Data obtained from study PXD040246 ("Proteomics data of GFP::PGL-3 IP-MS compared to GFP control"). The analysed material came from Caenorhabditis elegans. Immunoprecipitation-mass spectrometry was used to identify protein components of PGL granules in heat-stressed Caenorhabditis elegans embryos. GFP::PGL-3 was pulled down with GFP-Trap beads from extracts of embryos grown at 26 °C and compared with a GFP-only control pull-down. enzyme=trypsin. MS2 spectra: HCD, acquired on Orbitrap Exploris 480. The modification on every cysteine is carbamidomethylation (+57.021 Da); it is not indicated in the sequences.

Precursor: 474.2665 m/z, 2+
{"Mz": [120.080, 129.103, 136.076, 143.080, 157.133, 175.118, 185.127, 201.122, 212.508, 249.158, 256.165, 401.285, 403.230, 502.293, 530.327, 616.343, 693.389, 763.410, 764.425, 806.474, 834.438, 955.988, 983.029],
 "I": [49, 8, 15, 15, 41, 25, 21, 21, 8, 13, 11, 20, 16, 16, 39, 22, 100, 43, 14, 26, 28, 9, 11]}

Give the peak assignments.
- F immonium, 120.080
- y6, 763.410
- a2, 157.133
- y7, 834.438
- y1, 175.118
- y5, 616.343
- b2, 185.127
- y4, 502.293
- y3, 403.230

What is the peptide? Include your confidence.
LAFNVLDR 90%